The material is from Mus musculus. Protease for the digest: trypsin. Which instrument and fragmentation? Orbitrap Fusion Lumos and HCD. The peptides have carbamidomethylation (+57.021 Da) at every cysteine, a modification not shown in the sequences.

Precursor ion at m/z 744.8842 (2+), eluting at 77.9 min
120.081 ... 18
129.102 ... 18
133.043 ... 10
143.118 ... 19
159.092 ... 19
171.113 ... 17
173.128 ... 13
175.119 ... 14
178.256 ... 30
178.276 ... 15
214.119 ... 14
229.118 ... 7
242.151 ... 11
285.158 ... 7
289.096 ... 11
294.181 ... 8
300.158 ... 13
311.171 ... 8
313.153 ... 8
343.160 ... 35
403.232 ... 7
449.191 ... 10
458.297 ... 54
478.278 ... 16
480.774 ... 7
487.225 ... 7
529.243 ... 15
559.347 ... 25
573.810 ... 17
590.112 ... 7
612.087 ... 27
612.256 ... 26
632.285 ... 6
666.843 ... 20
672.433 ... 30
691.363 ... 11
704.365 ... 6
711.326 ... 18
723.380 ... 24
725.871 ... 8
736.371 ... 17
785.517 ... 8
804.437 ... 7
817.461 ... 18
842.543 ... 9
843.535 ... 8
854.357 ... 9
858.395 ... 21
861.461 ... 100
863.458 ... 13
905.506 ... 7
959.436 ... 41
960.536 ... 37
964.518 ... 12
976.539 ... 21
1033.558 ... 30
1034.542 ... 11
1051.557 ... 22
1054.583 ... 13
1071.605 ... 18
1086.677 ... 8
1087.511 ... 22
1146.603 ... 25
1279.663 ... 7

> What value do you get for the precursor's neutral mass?
The value is 1487.754 Da, the product of (m/z − 1.00728) and 2.

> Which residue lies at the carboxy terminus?
Arginine, i.e. R.

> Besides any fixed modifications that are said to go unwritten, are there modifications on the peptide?
Yes: carbamylation on the N-terminus.

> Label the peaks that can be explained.
861.461: y7 | 960.536: y8 | 343.160: b3 | 1146.603: y9 | 666.843: y11²⁺ | 159.092: imm. W | 129.102: a1 | 736.371: precursor-NH3²⁺ | 573.810: y9²⁺ | 529.243: b4 | 214.119: b2 | 175.119: y1 | 691.363: y5 | 133.043: imm. C(cam) | 804.437: y6 | 480.774: y8²⁺ | 403.232: y3

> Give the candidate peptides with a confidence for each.
[Carbamyl]-LGEWVGLCKIDR
Estimated probability: 0.85
Next best: other, probability 0.15

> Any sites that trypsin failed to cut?
The count is 1, after K9.